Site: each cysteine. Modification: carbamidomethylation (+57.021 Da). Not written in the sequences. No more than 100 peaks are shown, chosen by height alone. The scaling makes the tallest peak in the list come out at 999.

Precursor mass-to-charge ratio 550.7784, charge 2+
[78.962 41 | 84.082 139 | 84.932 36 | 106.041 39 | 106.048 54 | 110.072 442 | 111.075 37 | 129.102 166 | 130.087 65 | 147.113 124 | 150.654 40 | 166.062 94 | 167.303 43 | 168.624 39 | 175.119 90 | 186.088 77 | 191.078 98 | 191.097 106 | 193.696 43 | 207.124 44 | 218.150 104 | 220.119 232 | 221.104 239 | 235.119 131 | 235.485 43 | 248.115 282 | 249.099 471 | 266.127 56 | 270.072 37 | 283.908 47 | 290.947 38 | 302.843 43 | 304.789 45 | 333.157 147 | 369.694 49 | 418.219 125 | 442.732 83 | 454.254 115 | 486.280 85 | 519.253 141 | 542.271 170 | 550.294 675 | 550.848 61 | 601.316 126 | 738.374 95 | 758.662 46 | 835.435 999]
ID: QHPHFHAAR - 99%
Molecular formula: C49H69N19O11
Calculated mass: 1099.5424 Da
Precursor mass error: -0.1 ppm
Explained intensity: 50%
Cleavages seen: 5 of 8
Protein's organism: Streptomyces rimosus
Stretches of unproven order: Q1-H2, H6-A8
Matched peaks: 110.072 [immonium H] | 111.075 [immonium H iso1] | 175.119 [y1] | 207.124 [int(HP-CO)] | 235.119 [int(HP)] | 248.115 [b2-H2O] | 249.099 [b2-NH3] | 266.127 [b2] | 369.694 [y6++] | 418.219 [y7++] | 454.254 [y4] | 542.271 [prec-NH3++] | 601.316 [y5] | 738.374 [y6] | 835.435 [y7]

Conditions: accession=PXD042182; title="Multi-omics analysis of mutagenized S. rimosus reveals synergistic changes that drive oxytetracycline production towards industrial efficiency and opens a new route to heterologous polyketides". Organism(s): Streptomyces rimosus subsp. rimosus. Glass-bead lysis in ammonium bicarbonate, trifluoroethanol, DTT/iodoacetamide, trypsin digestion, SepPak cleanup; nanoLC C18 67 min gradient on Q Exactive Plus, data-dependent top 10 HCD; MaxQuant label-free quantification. The sample: material: cells. Proteins were proteolysed with trypsin. Fragment m/z values are singly charged equivalents where a charge could be assigned, and as recorded otherwise.